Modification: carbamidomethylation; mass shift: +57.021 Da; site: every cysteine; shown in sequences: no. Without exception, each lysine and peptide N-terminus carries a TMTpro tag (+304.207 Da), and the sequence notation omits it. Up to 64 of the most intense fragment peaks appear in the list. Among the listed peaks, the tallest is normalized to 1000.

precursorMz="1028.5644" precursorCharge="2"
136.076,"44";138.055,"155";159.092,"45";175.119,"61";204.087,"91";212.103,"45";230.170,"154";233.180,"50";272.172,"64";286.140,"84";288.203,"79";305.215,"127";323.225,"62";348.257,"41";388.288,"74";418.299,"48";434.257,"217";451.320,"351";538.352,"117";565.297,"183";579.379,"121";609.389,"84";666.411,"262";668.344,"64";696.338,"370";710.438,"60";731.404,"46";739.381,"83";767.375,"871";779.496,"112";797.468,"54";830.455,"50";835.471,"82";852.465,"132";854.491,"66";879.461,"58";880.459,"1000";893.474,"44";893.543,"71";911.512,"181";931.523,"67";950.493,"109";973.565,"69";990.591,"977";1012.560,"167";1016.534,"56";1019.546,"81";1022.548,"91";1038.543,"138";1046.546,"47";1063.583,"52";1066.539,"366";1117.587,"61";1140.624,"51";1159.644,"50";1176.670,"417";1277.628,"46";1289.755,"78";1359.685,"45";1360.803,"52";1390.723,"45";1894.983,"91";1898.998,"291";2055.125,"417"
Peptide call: EMMAIWPNLSQK
Confidence: almost certain, 99%
Next best: none
Formula: C80[13C]14H152N18[15N]4O24S2 | Theoretical neutral mass: 2055.1142 Da | Error: +0.0 ppm | Share of listed intensity explained: 64% | Backbone bonds with an ion: 11 of 11 | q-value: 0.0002 | Observed mass: 2055.114 Da | Order not fixed by the main ion series: none
Peak labels:
159.092 → Imm-W
212.103 → internal-PN
305.215 → intact tag
434.257 → b1+
451.320 → y1+
565.297 → b2+
579.379 → y2+
666.411 → y3+
668.344 → a3+
696.338 → b3+
739.381 → a4+
767.375 → b4+
779.496 → y4+
852.465 → a5+
880.459 → b5+
893.543 → y5+
973.565 → y6-NH3+
990.591 → y6+
1038.543 → a6+
1066.539 → b6+
1159.644 → y7-NH3+
1176.670 → y7+
1277.628 → b8+
1289.755 → y8+
1360.803 → y9+
1390.723 → b9+

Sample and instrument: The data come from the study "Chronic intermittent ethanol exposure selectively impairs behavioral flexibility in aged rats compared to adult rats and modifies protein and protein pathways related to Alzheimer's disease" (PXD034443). The sample under study is from Rattus norvegicus. Sample conditions: material: hippocampus; time: young adult (8 weeks old at start); tmt mix: ethanol gavage and water gavage rats; fraction: 16. Cleaved with trypsin. The instrument was Q Exactive HF.